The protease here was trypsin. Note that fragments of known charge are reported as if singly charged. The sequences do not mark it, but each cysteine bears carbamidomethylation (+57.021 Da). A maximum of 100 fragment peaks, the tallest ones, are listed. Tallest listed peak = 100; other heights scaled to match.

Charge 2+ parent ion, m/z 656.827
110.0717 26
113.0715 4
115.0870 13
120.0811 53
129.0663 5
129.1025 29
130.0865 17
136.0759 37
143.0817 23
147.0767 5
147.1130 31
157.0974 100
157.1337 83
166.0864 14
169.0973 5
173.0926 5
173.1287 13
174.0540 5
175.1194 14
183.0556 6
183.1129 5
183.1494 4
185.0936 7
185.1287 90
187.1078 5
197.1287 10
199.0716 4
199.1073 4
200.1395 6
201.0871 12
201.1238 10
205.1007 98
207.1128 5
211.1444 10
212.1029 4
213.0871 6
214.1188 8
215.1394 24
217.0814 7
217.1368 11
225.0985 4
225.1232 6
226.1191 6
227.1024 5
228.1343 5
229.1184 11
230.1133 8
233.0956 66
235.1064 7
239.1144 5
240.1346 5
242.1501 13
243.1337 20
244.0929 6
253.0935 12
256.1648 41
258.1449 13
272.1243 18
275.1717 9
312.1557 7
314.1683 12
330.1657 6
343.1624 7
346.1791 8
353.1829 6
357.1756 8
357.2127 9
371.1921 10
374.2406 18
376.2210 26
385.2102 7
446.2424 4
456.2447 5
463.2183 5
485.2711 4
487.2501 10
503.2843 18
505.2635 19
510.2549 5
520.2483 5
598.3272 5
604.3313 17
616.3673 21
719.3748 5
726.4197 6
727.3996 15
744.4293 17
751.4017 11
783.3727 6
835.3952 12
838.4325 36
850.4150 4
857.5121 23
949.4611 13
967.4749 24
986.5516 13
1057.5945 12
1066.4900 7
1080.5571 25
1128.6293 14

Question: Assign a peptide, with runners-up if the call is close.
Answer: TMLESFVETQK
Reliability: secure
Competing matches: none found

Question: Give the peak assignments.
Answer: 120.0811 is immonium F, 129.1025 is y1-H2O, 130.0865 is y1-NH3, 147.1130 is y1, 205.1007 is a2, 233.0956 is b2, 258.1449 is y2-NH3, 275.1717 is y2, 312.1557 is internal-LES-H2O, 330.1657 is internal-LES, 346.1791 is b3, 376.2210 is y3, 463.2183 is internal-ESFV, 487.2501 is y4-H2O, 505.2635 is y4, 604.3313 is y5, 751.4017 is y6, 838.4325 is y7, 949.4611 is y8-H2O, 967.4749 is y8, 1080.5571 is y9

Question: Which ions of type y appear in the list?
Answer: y1, y2, y3, y4, y5, y6, y7, y8 and y9.

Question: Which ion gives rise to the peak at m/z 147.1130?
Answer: m/z 147.1130 is y1: the last residue (K), charge 1+.

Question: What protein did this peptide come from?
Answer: DNA replication licensing factor MCM2 (LOC118277869, A0A2H1WC07, Spodoptera frugiperda), residues 767 to 777 (other genes whose proteins hold it: 2).